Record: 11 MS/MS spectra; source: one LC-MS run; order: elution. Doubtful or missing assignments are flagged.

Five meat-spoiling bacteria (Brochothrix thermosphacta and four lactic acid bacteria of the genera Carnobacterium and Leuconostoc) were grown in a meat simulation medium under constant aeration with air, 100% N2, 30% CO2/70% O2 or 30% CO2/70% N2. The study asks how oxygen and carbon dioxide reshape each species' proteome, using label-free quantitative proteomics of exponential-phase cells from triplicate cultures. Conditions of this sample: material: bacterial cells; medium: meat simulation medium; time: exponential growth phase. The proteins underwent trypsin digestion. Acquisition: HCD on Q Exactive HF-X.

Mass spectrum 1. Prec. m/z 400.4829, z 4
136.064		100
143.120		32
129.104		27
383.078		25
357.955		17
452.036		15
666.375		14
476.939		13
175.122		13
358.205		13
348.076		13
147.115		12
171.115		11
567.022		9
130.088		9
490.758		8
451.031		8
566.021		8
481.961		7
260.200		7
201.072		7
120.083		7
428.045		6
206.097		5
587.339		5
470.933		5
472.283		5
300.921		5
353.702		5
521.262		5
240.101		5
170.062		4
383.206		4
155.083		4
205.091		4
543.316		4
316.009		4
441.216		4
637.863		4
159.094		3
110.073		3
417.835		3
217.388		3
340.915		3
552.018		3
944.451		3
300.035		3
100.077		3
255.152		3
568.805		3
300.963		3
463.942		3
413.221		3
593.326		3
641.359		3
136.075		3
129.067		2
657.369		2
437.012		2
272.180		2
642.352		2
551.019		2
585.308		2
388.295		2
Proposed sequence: AVPGTNTRPTTDKIK, probability 98%
Modified residues: none | Cleavages seen: 7 of 14
Matched peaks: 129.104 (y1-H2O), 130.088 (y1-NH3), 143.120 (a2), 147.115 (y1), 171.115 (b2), 260.200 (y2), 357.955 (y13 4+), 358.205 (y13 4+ 13C), 388.295 (y3), 476.939 (y13 3+), 587.339 (y10 2+), 637.863 (y11 2+), 657.369 (y12-H2O 2+), 666.375 (y12 2+)

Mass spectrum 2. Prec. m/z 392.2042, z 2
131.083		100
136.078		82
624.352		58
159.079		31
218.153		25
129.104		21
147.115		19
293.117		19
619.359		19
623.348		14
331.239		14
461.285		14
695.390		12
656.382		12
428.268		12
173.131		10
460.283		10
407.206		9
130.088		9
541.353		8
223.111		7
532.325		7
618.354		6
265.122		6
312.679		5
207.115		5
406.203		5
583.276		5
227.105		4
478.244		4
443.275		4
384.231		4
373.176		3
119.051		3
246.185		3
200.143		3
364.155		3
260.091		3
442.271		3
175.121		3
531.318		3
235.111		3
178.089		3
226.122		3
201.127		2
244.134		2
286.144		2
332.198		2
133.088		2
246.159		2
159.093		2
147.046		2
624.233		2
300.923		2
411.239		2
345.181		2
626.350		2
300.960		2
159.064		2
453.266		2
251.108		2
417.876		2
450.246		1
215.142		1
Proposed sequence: no reliable match

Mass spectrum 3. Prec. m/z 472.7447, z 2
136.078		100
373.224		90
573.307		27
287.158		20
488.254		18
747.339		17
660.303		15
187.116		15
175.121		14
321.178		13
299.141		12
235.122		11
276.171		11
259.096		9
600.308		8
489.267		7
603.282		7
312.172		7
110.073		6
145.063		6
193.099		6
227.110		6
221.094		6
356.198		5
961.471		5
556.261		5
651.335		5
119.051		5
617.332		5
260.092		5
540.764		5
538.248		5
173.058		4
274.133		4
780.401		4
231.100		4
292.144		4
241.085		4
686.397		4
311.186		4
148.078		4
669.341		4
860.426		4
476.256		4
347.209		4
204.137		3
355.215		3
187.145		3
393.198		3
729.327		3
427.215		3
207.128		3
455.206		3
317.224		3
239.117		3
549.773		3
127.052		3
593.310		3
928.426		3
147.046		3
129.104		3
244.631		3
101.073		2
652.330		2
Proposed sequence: EELPEATR, probability 75%
Matched peaks: 175.121 (y1), 231.100 (a2), 241.085 (b2-H2O), 259.096 (b2), 276.171 (y2), 287.158 (y5 2+), 347.209 (y3), 476.256 (y4), 573.307 (y5), 686.397 (y6)
Further peaks fit a co-eluting peptide: YGPHTLSGDDPTR, charge 3, m/z 472.56; its peaks: 221.094 (b2), 373.224 (y3), 488.254 (y4), 556.261 (b5), 603.282 (y5), 660.303 (y6), 747.339 (y7), 860.426 (y8), 928.426 (b9), 961.471 (y9)

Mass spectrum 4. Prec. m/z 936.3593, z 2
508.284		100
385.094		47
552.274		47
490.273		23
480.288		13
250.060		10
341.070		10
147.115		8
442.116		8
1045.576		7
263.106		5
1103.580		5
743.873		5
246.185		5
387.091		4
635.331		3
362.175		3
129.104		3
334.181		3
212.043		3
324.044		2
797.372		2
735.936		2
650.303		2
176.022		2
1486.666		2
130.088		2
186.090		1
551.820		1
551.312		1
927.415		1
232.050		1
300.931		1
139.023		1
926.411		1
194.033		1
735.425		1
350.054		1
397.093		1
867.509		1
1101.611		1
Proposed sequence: no confident match

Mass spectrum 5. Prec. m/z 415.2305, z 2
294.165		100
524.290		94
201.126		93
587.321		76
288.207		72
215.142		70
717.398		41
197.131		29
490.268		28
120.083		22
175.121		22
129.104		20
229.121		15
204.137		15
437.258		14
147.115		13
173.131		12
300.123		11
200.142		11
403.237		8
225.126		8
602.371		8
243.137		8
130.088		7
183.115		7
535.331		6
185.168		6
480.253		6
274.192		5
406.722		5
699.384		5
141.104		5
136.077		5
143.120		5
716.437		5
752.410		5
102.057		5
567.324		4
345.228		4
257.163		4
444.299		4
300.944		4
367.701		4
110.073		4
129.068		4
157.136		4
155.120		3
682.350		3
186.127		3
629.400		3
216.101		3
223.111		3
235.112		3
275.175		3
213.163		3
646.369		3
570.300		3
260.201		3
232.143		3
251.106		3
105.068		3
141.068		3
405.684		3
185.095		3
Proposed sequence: ELPSDIR, probability 80%
Matched peaks: 102.057 (a1), 175.121 (y1), 185.095 (int(PS)), 201.126 (int(DI-CO)), 215.142 (a2), 225.126 (b2-H2O), 229.121 (int(DI)), 243.137 (b2), 288.207 (y2), 294.165 (y5 2+), 300.123 (int(PSD)), 403.237 (y3), 490.268 (y4), 570.300 (y5-NH3), 587.321 (y5)

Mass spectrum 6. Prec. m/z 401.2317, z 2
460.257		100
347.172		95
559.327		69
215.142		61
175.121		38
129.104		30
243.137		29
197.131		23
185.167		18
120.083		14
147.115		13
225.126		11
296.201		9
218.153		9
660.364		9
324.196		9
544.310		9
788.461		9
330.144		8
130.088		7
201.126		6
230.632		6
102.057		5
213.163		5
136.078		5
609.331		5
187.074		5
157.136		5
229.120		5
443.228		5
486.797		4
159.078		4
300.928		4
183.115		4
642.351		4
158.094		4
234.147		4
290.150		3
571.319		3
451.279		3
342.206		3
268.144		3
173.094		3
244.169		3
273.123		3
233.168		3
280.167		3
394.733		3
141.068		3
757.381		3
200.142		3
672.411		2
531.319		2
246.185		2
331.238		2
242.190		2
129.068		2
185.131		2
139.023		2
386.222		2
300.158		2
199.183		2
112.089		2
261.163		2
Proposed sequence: ELVIGDR, probability 95%
Modified residues: none | Cleavages seen: 6 of 6
Matched peaks: 102.057 (a1), 112.089 (imm. R-NH3), 158.094 (y1-NH3), 175.121 (y1), 185.167 (int(LV-CO)), 213.163 (int(LV)), 215.142 (a2), 225.126 (b2-H2O), 230.632 (y4 2+), 243.137 (b2), 273.123 (y2-NH3), 280.167 (y5 2+), 290.150 (y2), 324.196 (b3-H2O), 330.144 (y3-NH3), 342.206 (b3), 347.172 (y3), 443.228 (y4-NH3), 460.257 (y4), 559.327 (y5), 609.331 (b6-H2O), 672.411 (y6)
Further peaks fit a co-eluting peptide: IDALKEEALAK, charge 3, m/z 400.91; its peaks: 147.115 (y1), 218.153 (y2), 229.120 (b2), 300.158 (b3), 331.238 (y3), 531.319 (y5), 660.364 (y6), 788.461 (y7)

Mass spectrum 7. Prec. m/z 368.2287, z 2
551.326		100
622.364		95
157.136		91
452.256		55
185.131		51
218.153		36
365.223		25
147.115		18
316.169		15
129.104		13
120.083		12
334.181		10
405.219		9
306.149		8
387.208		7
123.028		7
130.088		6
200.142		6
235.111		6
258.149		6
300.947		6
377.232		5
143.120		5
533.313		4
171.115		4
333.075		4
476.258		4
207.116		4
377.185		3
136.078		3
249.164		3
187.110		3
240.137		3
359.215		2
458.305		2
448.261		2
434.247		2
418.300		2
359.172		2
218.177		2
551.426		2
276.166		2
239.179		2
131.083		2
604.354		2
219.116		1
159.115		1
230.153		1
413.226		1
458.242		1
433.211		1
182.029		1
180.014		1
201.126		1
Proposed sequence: LAVSFAK, probability 95%
Modified residues: none | Cleavages seen: 6 of 6
Matched peaks: 120.083 (imm. F), 129.104 (y1-H2O), 130.088 (y1-NH3), 143.120 (int(AV-CO)), 147.115 (y1), 157.136 (a2), 159.115 (int(VS-CO)), 171.115 (int(AV)), 185.131 (b2), 187.110 (int(VS)), 200.142 (y2-H2O), 201.126 (y2-NH3), 207.116 (int(SF-CO)), 218.153 (y2), 219.116 (int(FA)), 235.111 (int(SF)), 240.137 (int(AVS-H2O)), 258.149 (int(AVS)), 276.166 (y5 2+), 306.149 (int(SFA)), 316.169 (int(VSF-H2O)), 334.181 (int(VSF)), 365.223 (y3), 405.219 (int(AVSF)), 434.247 (y4-H2O), 452.256 (y4), 533.313 (y5-H2O), 551.326 (y5), 604.354 (y6-H2O), 622.364 (y6)

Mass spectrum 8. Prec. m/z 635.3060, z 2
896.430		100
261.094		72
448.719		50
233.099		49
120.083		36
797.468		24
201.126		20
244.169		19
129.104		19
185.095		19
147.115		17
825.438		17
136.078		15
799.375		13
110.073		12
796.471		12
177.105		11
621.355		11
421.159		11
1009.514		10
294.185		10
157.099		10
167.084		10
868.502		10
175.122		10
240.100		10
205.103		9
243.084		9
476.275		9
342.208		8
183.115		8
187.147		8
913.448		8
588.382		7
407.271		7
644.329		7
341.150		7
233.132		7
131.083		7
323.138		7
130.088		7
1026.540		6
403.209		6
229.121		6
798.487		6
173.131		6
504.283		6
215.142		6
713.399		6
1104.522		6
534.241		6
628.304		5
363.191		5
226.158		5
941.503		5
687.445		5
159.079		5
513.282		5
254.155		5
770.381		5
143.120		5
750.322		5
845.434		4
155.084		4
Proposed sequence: MEISYRNNDK, probability 25%
Matched peaks: 129.104 (y1-H2O), 130.088 (y1-NH3), 136.078 (imm. Y), 147.115 (y1), 173.131 (int(IS-CO)), 183.115 (int(IS-H2O)), 201.126 (int(IS)), 233.099 (a2), 243.084 (b2-H2O), 261.094 (b2), 448.719 (y7 2+), 896.430 (y7), 1009.514 (y8)

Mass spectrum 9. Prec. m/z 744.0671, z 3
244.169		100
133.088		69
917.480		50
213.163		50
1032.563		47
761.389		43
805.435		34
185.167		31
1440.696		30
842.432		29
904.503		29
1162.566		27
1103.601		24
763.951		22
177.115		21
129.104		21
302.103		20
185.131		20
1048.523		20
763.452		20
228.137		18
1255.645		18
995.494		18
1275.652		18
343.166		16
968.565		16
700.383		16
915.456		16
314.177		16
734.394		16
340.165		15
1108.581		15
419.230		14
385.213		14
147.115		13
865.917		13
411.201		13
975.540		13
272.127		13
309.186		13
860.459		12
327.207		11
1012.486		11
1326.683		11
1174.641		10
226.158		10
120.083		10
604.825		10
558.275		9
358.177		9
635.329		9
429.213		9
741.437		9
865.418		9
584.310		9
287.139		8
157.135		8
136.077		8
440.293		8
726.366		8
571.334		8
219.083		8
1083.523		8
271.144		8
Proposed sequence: none found

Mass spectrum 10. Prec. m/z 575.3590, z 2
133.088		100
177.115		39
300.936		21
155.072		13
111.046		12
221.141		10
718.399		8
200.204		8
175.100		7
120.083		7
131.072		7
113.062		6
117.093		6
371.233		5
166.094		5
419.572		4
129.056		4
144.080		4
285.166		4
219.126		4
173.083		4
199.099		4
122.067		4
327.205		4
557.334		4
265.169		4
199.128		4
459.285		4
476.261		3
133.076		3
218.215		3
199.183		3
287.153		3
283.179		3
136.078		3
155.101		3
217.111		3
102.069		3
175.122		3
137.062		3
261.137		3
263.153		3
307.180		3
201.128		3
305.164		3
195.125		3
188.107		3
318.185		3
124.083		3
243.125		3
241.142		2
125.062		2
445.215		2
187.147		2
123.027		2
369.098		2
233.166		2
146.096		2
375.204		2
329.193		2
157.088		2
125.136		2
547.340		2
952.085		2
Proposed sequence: unidentified

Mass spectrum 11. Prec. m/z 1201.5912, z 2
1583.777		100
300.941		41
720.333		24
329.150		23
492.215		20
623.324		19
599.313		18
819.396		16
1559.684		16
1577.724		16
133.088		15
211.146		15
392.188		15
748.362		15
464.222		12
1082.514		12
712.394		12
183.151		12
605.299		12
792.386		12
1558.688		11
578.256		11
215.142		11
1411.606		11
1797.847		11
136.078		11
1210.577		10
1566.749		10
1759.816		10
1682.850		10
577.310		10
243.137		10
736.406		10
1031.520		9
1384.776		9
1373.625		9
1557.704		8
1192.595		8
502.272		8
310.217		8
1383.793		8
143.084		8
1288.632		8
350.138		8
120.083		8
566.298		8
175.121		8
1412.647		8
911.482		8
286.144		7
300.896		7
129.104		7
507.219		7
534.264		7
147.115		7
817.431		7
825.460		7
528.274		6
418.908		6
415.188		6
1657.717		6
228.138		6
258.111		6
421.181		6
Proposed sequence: no confident match